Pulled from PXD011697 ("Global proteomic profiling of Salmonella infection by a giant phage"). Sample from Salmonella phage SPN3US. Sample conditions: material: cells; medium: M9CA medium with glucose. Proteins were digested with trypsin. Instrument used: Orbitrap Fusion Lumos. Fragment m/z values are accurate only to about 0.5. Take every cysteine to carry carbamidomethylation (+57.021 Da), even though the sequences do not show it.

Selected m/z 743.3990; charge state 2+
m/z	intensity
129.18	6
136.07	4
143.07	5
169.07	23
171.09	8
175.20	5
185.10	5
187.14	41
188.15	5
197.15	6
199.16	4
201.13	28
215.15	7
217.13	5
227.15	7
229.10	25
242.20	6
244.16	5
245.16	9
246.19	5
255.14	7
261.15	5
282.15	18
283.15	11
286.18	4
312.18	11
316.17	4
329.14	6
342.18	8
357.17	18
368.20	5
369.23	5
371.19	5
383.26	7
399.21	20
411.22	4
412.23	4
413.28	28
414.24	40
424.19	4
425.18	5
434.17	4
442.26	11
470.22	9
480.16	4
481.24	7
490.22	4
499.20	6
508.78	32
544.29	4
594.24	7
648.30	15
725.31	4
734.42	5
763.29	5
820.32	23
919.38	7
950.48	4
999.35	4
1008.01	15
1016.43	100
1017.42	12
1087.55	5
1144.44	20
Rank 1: DILGAPVGDTLTSAR
ID confidence: confident
Other candidates: none
PTMs: none | Formula: C63H108N18O23 | Mass error: -0.0 ppm | Matched intensity: 48% | Cleavages seen: 10 of 14 | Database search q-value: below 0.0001 | Order taken from the database: D1-I2, T10-L11, T12-A14
Matched peaks: y_1 = 175.20; y_4 = 434.17; y_6 = 648.30; y_7 = 763.29; y_8 = 820.32; y_9 = 919.38; y_10 = 1016.43; y_10 2+ = 508.78; y_11 = 1087.55; y_11 2+ = 544.29; y_12 = 1144.44; b_2 = 229.10; b_3 = 342.18; b_4 = 399.21; b_5 = 470.22; y_3-NH3 = 316.17; y_10-NH3 = 999.35; a_2 = 201.13; a_4 = 371.19; a_5 = 442.26; p-H2O 2+ = 734.42; y_10 M+1 = 1017.42